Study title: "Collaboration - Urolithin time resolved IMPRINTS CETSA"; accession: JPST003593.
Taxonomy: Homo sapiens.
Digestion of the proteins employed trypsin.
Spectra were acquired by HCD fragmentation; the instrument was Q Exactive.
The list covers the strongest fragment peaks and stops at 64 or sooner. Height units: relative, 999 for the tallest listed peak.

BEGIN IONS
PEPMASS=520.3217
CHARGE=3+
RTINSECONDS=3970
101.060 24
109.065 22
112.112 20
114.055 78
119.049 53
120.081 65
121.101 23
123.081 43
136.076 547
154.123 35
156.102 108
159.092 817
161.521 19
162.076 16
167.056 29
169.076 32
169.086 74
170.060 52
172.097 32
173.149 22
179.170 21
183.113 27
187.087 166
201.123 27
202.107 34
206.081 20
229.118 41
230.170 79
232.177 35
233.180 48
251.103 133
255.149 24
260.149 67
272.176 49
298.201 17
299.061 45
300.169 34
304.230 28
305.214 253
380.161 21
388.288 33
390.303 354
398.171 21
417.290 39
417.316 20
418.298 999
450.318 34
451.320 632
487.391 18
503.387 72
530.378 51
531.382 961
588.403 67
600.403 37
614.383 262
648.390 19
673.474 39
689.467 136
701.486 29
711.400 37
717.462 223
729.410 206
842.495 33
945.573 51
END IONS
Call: [+304.2071]-ILWLDYK[+304.2071]
Est. probability: 99%
Formula: C64[13C]14H121N11[15N]4O17 | Monoisotopic mass: 1557.9416 Da | Bond coverage: 6 of 6 | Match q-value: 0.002 | From protein: Pyruvate kinase PKM (PKM, P14618) | Location: 156-162 | Neutral mass: 1557.943 Da | Termini: one end was not made by the enzyme
Explained peaks: Y immonium (136.076), W immonium (159.092), int(LD-CO) (201.123), int(LD) (229.118), int(LW-CO) (272.176), int(LW) (300.169), whole tag (305.214), a1 (390.303), b1 (418.298), y1 (451.320), a2 (503.387), b2 (531.382), y2 (614.383), a3 (689.467), y3-H2O (711.400), b3 (717.462), y3 (729.410), y4 (842.495), b5 (945.573)